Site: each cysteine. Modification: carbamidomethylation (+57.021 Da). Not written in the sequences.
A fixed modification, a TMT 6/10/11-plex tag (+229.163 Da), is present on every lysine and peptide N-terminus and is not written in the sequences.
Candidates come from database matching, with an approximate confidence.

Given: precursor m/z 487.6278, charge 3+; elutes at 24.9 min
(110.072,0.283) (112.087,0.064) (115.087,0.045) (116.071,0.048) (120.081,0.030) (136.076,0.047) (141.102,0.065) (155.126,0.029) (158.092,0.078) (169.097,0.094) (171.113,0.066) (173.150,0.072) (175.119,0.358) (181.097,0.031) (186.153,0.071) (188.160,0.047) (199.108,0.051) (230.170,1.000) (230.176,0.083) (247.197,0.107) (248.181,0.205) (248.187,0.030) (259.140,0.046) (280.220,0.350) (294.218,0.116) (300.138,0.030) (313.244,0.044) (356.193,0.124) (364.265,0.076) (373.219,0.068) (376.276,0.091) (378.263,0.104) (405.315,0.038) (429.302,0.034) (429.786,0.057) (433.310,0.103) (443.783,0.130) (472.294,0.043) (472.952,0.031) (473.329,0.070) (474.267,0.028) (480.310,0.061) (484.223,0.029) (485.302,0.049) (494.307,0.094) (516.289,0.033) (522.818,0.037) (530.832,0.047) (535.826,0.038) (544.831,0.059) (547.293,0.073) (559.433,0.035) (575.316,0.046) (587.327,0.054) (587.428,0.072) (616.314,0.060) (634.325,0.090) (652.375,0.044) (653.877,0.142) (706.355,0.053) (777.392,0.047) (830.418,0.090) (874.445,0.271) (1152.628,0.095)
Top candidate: KPAMTTPTR
Confidence: 0.99
Modified residues: only the fixed ones | Chemical formula: C58[13C]8H115N15[15N]2O17S | Theoretical neutral mass: 1459.8587 Da | Error: +2.0 ppm | From protein: Protein SCAF11 (SCAF11, Q99590) | Taxon: Homo sapiens
Peak labels:
(110.072,0.283)[unknown] (112.087,0.064)[imm. R-NH3] (115.087,0.045)[unknown] (116.071,0.048)[unknown] (120.081,0.030)[unknown] (136.076,0.047)[unknown] (141.102,0.065)[unknown] (155.126,0.029)[unknown] (158.092,0.078)[y1-NH3] (169.097,0.094)[unknown] (171.113,0.066)[unknown] (173.150,0.072)[unknown] (175.119,0.358)[y1] (181.097,0.031)[unknown] (186.153,0.071)[unknown] (188.160,0.047)[unknown] (199.108,0.051)[unknown] (230.170,1.000)[whole tag] (230.176,0.083)[unknown] (247.197,0.107)[unknown] (248.181,0.205)[unknown] (248.187,0.030)[unknown] (259.140,0.046)[y2-NH3] (280.220,0.350)[unknown] (294.218,0.116)[b1²⁺] (300.138,0.030)[int. PAM] (313.244,0.044)[unknown] (356.193,0.124)[y3-NH3] (364.265,0.076)[unknown] (373.219,0.068)[y3] (376.276,0.091)[unknown] (378.263,0.104)[b3²⁺] (405.315,0.038)[unknown] (429.302,0.034)[unknown] (429.786,0.057)[unknown] (433.310,0.103)[unknown] (443.783,0.130)[b4²⁺] (472.294,0.043)[unknown] (472.952,0.031)[unknown] (473.329,0.070)[unknown] (474.267,0.028)[y4] (480.310,0.061)[unknown] (484.223,0.029)[unknown] (485.302,0.049)[b5-H2O²⁺] (494.307,0.094)[b5²⁺] (516.289,0.033)[unknown] (522.818,0.037)[unknown] (530.832,0.047)[unknown] (535.826,0.038)[b6-H2O²⁺] (544.831,0.059)[b6²⁺] (547.293,0.073)[unknown] (559.433,0.035)[a1] (575.316,0.046)[y5] (587.327,0.054)[unknown] (587.428,0.072)[b1] (616.314,0.060)[unknown] (634.325,0.090)[unknown] (652.375,0.044)[unknown] (653.877,0.142)[unknown] (706.355,0.053)[y6] (777.392,0.047)[y7] (830.418,0.090)[unknown] (874.445,0.271)[y8] (1152.628,0.095)[unknown]

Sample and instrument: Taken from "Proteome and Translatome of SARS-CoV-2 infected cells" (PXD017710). The biological source of the sample is Homo sapiens. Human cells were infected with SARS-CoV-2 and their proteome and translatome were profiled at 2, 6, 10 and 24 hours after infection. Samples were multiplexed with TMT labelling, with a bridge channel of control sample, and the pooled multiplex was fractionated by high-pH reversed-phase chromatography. Experimental condition: run type: fraction series; material: cells; fraction: 8. The proteins were cleaved with trypsin. MS instrument: Q Exactive HF | fragmentation: HCD.